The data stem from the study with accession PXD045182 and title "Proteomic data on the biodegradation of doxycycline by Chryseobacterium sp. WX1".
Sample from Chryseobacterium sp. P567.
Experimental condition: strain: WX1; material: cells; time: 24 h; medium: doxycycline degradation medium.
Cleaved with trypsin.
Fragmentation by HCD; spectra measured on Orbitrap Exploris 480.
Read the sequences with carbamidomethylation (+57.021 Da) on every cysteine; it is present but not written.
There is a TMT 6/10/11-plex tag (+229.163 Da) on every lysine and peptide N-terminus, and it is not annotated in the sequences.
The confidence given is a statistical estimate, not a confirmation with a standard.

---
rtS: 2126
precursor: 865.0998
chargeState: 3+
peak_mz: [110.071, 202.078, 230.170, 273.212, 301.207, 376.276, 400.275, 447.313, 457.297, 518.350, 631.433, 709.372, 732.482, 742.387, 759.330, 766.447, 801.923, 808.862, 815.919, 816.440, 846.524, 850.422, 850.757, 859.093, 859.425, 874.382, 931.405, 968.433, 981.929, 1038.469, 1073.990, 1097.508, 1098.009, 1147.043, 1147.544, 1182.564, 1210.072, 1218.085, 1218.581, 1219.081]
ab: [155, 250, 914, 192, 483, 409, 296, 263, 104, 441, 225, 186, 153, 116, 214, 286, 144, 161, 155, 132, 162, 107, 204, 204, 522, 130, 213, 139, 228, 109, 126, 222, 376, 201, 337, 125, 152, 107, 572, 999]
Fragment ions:
y1: 376.276
y2: 447.313
y3: 518.350
y4: 631.433
y5: 732.482
y6: 846.524
y19^2+: 1097.508
y20^2+: 1147.043
b1: 301.207
b2: 400.275
b3: 457.297
b7: 816.440
a1: 273.212
precursor-H2O^3+: 859.093
precursor-NH3^3+: 859.425
intact tag: 230.170
y19^2+ isotope: 1098.009
y20^2+ isotope: 1147.544
Match: AVGSSANCAESMTVMNTIAAK plus a sodium ion in place of a proton (+21.982 Da), site not determined
Match confidence: highly likely, 90%